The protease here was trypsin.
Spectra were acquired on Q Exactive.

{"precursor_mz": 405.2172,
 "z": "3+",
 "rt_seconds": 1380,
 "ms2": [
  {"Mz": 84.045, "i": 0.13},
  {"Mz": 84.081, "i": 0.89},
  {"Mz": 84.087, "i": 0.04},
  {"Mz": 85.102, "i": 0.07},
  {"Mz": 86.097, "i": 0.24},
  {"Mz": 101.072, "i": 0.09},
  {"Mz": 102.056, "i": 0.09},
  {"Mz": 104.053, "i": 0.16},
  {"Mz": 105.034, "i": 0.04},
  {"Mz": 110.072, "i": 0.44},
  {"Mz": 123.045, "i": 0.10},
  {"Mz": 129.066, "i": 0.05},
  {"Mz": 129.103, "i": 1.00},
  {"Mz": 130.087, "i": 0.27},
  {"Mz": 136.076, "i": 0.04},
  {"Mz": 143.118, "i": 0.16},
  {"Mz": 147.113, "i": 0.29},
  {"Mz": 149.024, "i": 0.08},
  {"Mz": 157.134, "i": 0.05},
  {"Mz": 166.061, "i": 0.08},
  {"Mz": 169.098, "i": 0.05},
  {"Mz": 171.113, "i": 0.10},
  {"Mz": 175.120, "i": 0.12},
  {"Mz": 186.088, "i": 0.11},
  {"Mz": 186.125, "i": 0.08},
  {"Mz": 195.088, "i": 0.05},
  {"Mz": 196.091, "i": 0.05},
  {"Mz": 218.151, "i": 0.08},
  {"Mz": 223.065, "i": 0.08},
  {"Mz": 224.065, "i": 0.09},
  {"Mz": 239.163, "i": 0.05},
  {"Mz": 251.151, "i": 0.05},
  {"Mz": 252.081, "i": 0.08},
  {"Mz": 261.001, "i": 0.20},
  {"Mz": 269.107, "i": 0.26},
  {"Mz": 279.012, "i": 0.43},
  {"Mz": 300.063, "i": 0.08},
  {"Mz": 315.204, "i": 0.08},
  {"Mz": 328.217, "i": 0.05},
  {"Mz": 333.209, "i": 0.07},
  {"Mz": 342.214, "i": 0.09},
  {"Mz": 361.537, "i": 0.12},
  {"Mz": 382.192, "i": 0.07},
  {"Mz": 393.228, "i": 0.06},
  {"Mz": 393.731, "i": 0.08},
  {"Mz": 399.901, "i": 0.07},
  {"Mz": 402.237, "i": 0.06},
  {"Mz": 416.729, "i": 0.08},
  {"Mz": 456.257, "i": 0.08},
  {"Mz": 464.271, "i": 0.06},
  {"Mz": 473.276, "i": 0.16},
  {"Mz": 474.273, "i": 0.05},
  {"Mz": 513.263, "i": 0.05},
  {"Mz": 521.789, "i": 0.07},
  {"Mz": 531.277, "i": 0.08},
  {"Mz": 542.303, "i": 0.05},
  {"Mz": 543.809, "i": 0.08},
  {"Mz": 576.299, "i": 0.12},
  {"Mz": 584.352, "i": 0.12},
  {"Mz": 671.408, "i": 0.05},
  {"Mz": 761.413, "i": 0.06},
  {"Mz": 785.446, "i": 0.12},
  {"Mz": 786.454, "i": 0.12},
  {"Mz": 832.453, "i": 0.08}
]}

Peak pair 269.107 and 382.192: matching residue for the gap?
The separation is 113.085, consistent with leucine or isoleucine (L/I) at residue mass 113.084.

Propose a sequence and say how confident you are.
MHLAGKTEQAK 99%

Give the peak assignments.
imm. E-H2O: 84.045
imm. K-NH3: 84.081
imm. L/I: 86.097
imm. Q: 101.072
imm. E: 102.056
imm. M: 104.053
imm. H: 110.072
y1-H2O: 129.103
y1-NH3: 130.087
y1: 147.113
y2: 218.151
b2: 269.107
y10^3+: 361.537
b3: 382.192
y8^2+: 416.729
y9-H2O^2+: 464.271
y9^2+: 473.276
y5: 576.299
y7: 761.413
y8: 832.453
Likely also present: ARVEKVESPAK, charge 3, m/z 405.23; its peaks: y3 315.204, y4 402.237, b4 456.257, y5 531.277, b5 584.352